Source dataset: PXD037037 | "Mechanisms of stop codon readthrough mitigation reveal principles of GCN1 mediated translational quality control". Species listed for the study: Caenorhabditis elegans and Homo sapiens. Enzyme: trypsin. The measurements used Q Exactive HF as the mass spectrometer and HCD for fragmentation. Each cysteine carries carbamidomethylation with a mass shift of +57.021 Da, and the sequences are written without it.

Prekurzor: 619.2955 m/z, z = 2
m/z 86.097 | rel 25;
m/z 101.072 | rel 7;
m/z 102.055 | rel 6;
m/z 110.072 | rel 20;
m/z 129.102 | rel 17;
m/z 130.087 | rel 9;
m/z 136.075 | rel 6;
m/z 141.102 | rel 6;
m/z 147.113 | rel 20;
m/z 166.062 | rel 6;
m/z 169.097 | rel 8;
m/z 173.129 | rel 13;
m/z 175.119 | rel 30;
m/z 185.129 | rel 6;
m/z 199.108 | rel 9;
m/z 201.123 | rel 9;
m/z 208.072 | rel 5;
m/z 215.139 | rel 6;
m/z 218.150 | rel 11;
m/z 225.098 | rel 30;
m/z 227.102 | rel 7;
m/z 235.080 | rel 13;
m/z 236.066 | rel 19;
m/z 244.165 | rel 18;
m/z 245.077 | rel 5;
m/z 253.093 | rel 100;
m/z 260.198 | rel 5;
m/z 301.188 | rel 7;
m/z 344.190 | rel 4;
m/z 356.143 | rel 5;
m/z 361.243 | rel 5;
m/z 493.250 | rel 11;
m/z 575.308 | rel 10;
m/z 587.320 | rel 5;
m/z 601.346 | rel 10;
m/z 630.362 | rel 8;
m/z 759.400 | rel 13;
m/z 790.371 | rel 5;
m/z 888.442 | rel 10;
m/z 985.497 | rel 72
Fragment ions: 175.119 is y1, 630.362 is y6, 759.400 is y7, 888.442 is y8, 985.497 is y9, 493.250 is y9^2, 253.093 is b2, 235.080 is b2-H2O, 225.098 is a2, 185.129 is int(AI), 199.108 is int(PE-CO), 227.102 is int(PE), 356.143 is int(PEE), 86.097 is L/I immonium, 102.055 is E immonium, 110.072 is H immonium
Matches: {"DHPEEAAAIER": "confident, 99%"}
Modifications: none
Calculated mass: 1236.5735 Da
Error: +2.4 ppm
Share of listed intensity explained: 63%
Protein match: Spectrin beta chain (sma-1, G5EFW3)
Observed mass: 1236.576 Da
Order not fixed by the main ion series: D1-H2, A6-E10